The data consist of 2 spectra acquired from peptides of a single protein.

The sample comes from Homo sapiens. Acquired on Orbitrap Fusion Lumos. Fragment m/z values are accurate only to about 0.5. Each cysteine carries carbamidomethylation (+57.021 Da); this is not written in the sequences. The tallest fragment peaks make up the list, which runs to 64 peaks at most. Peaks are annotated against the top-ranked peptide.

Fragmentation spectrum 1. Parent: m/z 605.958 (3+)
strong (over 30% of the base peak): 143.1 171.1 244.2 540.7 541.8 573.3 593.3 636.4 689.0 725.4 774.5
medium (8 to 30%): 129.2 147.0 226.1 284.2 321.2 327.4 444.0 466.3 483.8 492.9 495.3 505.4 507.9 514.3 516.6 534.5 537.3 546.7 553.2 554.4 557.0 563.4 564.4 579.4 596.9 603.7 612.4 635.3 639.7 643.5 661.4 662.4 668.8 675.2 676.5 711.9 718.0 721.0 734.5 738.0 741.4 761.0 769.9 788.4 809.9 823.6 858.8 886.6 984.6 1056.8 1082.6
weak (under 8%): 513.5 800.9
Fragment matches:
147.0	y1 +K
244.2	y2 +P
593.3	y5 +PAT(ph)
1082.6	y9
823.6	y13^2
858.8	y14^2 +A
171.1	b2 +VA
284.2	b3 +I
553.2	b5 +IR
734.5	b6 +T(ph)
1056.8	b9 +PPK
129.2	y1-H2O
226.1	y2-H2O
327.4	y3-H3PO4
495.3	y5-H3PO4
662.4	y6-H3PO4
984.6	y9-H3PO4
718.0	y12-H3PO4^2
774.5	y13-H3PO4^2
809.9	y14-H3PO4^2
636.4	b6-H3PO4
563.4	b10-H3PO4^2
738.0	b13-H3PO4^2
143.1	a2
573.3	parent-H3PO4^3
Matches: {"VAIIRT(ph)PPKS(ph)PAT(ph)PK": "99%"}

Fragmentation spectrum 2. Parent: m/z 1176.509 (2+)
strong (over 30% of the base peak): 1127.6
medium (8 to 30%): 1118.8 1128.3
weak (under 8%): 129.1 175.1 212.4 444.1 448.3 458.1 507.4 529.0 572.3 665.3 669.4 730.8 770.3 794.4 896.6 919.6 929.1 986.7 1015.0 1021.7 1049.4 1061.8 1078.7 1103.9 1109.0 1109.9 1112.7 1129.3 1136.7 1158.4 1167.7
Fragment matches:
794.4	y8
929.1	y17^2
1015.0	y19^2 +GD
669.4	b7-H3PO4
1127.6	parent-H3PO4^2
Matches: {"GVS(ph)GDRDENSFSLNSSISSSAR": "85%", "GVSGDRDENS(ph)FSLNSSISSSAR": "5%", "GVSGDRDENSFS(ph)LNSSISSSAR": "5%"}

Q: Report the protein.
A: Microtubule-associated protein 2 (MAP2, P11137).